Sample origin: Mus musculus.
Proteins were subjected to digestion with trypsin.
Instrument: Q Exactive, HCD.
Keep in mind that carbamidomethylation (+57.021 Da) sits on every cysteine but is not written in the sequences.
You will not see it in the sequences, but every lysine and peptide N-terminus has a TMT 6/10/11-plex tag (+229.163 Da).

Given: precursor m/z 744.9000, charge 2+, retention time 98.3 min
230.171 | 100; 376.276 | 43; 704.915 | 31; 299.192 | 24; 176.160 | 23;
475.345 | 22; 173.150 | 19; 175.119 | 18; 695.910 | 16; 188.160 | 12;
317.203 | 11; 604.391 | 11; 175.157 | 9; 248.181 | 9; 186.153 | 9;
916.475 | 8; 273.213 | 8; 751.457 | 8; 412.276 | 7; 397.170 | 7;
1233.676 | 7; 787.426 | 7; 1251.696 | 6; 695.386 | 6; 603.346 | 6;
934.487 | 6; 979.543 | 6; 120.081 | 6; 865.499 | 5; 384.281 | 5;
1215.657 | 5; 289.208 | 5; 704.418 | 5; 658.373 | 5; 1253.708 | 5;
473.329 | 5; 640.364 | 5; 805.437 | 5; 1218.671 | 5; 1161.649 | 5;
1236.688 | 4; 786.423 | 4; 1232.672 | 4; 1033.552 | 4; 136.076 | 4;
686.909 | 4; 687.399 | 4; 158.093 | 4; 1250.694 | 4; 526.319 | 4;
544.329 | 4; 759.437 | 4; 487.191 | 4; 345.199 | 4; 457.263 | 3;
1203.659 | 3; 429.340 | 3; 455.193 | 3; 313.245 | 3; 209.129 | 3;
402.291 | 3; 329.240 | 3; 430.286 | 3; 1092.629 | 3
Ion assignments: imm. F = 120.081, tag ion = 230.171, y1 = 376.276, b1 = 397.170, b2-H3PO4 = 412.276, y2 = 475.345, b3-H3PO4 = 526.319, y3 = 604.391, b4-H3PO4 = 640.364, precursor-H3PO4 2+ = 695.910, y4 = 751.457, b5-H3PO4 = 787.426, y5 = 865.499, b6-H3PO4 = 916.475, y6 = 979.543, y7 = 1092.629
Best candidate: S[Phospho]INNFEVK 0.99
Formula: C58[13C]8H108N13[15N]2O21P
Monoisotopic mass: 1487.7791 Da
Mass error: +4.3 ppm
Share of listed intensity explained: 44%
Bond coverage: 7 of 7
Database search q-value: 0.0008
Order not shown by the fragments: none